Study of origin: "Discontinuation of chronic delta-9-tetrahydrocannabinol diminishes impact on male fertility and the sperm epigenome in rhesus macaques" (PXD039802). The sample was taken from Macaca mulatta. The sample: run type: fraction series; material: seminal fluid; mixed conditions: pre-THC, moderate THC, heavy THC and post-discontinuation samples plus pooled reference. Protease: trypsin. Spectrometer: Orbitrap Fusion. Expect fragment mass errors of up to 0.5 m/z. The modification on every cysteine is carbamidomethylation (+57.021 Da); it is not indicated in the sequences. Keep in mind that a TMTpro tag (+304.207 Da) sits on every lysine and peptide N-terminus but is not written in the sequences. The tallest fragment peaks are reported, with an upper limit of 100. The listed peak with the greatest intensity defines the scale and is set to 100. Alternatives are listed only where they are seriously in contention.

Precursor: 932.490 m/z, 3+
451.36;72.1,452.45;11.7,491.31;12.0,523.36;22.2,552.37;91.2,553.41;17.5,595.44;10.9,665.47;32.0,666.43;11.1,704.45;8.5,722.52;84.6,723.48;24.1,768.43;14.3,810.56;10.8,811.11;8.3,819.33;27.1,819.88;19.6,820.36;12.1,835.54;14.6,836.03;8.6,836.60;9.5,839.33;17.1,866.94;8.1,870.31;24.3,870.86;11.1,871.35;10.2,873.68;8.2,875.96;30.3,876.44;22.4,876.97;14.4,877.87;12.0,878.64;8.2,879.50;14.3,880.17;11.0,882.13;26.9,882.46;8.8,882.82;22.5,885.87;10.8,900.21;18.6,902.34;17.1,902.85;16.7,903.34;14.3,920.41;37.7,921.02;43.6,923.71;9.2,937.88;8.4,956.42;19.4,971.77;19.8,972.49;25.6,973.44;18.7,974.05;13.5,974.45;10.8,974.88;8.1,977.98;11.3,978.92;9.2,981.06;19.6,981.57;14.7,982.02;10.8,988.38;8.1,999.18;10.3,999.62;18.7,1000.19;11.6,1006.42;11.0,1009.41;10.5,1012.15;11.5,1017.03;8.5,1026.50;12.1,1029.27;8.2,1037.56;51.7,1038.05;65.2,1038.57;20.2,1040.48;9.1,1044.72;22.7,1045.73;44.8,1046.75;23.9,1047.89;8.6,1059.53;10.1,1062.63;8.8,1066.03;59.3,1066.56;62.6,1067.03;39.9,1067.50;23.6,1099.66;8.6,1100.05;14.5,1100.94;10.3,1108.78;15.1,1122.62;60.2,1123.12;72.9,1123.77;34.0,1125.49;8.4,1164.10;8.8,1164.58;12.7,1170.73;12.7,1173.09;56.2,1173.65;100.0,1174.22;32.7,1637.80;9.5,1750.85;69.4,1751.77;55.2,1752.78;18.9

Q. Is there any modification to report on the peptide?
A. No, none.

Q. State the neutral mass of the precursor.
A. In daltons, 2794.448, from (m/z − 1.00728) × 3.

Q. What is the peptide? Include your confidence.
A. WNYGFSCSSDELPILGLTK
Conf.: 0.99

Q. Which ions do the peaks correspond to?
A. y1 at 451.36, y2 at 552.37, y3 at 665.47, y4 at 722.52, y5 at 835.54, y7 at 1045.73, y7++ at 523.36, b1 at 491.31, b3 at 768.43, b5 at 972.49, b6 at 1059.53, b11 at 1637.80, b11++ at 819.33, b12 at 1750.85, b12++ at 875.96, b14++ at 981.06, b15++ at 1037.56, b16++ at 1066.03, b17++ at 1122.62, b18++ at 1173.09, y4-H2O at 704.45, b11-H2O++ at 810.56, b12-H2O++ at 866.94, b18-H2O++ at 1164.10, y1 13C at 452.45, y2 13C at 553.41, y3 13C at 666.43, y4 13C at 723.48, b5 13C at 973.44, y7 13C at 1046.75, b12 13C at 1751.77

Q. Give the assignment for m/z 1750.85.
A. At m/z 1750.85: b12, corresponding to the first 12 residues (WNYGFSCSSDEL), charge 1+.

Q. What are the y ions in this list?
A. y1, y2, y3, y4, y5 and y7.

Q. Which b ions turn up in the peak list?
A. b1, b3, b5, b6, b11, b12, b14, b15, b16, b17 and b18.